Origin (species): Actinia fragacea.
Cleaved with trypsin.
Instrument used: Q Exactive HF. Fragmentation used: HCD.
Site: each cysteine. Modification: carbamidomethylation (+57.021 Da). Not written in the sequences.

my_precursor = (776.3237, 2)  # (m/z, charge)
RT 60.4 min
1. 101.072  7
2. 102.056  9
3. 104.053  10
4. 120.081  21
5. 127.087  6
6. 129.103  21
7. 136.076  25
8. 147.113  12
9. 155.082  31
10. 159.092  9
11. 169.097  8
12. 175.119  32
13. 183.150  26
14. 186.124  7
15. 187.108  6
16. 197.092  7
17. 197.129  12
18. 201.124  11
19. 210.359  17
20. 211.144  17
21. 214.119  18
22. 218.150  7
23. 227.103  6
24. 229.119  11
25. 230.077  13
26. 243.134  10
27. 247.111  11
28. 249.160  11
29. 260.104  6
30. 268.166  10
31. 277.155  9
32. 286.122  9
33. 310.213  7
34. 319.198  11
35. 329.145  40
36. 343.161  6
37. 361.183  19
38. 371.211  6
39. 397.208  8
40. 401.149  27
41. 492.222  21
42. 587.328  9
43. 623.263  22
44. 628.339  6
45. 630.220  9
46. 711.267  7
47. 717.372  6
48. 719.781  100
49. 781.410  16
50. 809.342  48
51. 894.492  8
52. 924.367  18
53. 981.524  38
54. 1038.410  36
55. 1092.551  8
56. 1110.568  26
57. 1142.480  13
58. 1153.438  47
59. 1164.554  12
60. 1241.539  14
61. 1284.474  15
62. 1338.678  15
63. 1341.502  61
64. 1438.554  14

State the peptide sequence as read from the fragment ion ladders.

Since the precursor at m/z 776.3237 has charge 2+, its neutral mass is 1550.633 Da.

Stepping through the y ions from the C-terminus, beginning from water plus a proton (19.018):
y1 175.119: +156.101 = R
y 361.183: +186.064 = a mass that would fit W, or A + D, or E + G
y 492.222: +131.039 = M
y 623.263: +131.041 = M
y 809.342: +186.079 = W
y 924.367: +115.025 = D
y 1038.410: +114.043 = N
y 1153.438: +115.028 = D
y 1284.474: +131.036 = M
y 1341.502: +57.028 = G
y 1438.554: +97.052 = P
From the last y ion to the whole peptide (MH+): 113.09 = L/I

From the N-terminus, the b series, with one proton (1.007) as its origin:
b2 211.144: +210.137 = a mass that would fit L/I + P
b3 268.166: +57.022 = G

Result: LPGMDNDWMM{186.064}R, incomplete where a mass is shown. L = Leu or Ile.

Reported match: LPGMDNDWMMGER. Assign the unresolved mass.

The gap of 186.064 is GE, calculated 186.064.
The peptide's calculated mass is 1550.632 Da.

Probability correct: 0.99
Explained peaks:
- imm(E), 102.056
- imm(M), 104.053
- int. PG-CO, 127.087
- int. PG, 155.082
- imm(W), 159.092
- y1, 175.119
- a2, 183.150
- b2, 211.144
- int. DN, 230.077
- b3, 268.166
- int. PGM, 286.122
- y3, 361.183
- int. PGMD, 401.149
- y4, 492.222
- y5, 623.263
- int. PGMDND, 630.220
- y12-NH3^2, 711.267
- y12^2, 719.781
- y6, 809.342
- y7, 924.367
- y8, 1038.410
- y9, 1153.438
- y10, 1284.474
- y11, 1341.502
- y12, 1438.554